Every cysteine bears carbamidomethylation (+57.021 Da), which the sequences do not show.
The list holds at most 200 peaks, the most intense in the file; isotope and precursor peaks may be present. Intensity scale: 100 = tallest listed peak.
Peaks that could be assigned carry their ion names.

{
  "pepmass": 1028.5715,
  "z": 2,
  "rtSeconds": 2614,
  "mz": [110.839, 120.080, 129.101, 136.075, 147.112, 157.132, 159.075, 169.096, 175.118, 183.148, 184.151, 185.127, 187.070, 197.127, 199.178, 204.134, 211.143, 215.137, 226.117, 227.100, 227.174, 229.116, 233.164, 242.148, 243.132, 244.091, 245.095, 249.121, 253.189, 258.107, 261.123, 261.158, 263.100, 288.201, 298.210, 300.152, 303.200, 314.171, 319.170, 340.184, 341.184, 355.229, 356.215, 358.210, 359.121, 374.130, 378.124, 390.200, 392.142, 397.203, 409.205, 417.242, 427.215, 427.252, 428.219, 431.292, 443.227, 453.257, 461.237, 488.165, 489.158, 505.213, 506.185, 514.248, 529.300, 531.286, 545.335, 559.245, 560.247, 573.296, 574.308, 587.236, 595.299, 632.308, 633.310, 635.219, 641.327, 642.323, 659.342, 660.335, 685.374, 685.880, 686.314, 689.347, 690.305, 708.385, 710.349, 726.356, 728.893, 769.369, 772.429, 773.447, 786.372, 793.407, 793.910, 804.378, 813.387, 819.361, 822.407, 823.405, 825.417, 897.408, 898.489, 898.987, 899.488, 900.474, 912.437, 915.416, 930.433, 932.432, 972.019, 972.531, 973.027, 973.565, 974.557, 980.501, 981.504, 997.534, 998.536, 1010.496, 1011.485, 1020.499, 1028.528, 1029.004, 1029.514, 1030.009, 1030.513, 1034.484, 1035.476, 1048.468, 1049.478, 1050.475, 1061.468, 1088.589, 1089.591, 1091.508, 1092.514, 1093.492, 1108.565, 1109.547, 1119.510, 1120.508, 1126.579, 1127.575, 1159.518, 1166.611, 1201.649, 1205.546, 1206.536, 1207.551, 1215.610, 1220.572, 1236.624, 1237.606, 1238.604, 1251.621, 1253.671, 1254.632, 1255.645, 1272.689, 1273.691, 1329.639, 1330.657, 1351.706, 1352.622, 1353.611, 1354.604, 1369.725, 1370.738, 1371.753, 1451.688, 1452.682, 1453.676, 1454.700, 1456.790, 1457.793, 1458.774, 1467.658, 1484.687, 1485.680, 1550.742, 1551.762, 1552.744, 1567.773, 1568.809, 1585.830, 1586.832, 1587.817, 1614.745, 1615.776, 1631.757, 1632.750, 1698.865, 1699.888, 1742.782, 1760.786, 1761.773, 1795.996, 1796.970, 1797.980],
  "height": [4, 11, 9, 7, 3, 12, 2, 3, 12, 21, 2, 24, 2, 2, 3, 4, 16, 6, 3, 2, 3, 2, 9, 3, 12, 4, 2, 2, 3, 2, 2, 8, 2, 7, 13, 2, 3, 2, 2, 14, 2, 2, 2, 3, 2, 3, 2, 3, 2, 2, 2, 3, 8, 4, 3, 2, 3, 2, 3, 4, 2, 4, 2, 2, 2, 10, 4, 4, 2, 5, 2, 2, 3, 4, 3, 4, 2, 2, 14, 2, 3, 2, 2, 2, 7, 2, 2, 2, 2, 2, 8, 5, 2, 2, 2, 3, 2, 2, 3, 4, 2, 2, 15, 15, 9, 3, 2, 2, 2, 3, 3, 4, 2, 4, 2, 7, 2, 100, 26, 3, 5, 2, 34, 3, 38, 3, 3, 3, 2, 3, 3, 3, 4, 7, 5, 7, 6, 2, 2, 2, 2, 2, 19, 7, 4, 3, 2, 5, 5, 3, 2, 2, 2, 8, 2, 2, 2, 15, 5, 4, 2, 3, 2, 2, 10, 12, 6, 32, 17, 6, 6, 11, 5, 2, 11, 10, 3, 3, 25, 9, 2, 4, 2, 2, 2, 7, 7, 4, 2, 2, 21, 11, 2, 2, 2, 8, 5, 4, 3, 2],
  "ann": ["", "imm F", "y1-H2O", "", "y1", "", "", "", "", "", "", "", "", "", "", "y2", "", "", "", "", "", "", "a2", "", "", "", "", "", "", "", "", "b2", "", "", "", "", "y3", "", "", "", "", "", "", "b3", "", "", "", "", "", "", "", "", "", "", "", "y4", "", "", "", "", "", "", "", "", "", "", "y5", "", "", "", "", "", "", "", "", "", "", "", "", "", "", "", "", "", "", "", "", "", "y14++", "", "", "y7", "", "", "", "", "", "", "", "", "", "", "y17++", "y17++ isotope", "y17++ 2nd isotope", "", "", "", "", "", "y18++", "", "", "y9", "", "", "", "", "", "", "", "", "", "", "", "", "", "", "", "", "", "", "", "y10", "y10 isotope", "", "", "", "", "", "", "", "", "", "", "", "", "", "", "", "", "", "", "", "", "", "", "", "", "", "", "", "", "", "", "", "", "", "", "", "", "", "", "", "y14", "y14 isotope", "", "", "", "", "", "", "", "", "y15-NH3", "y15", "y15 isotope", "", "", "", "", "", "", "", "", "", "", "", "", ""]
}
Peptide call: IFPIESPAIDSIEVNKVGK (high)
Calculated monoisotopic mass: 2055.1252 Da
Bonds covered: 13 of 18
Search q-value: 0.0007
Measured neutral mass: 2055.128 Da
Stretches of unproven order: S6-I9, S11-I12, E13-V14
Probably mixed in: ALLEFDDQEPQLQNEIR, charge 2, m/z 1029.51; its peaks: y1 175.12, b2 185.13, y2 288.20, b3 298.21, y3 417.24, b4 427.25, y4 531.29, y5 659.34, b6 689.35, y6 772.43, b8 932.43, y8 997.53, b9 1061.47, y9 1126.58, y10 1254.63, y12 1484.69, y13 1631.76, y14 1760.79

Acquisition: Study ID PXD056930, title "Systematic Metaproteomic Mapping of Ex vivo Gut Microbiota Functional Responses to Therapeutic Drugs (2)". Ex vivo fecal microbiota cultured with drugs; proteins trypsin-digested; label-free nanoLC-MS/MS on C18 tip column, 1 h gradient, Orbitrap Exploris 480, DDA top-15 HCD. The sample: organism: human gut metagenome; material: feces (ex vivo cultured gut microbiota). Digestion protease: trypsin. Fragmentation was carried out by HCD, with Orbitrap Exploris 480 as the instrument.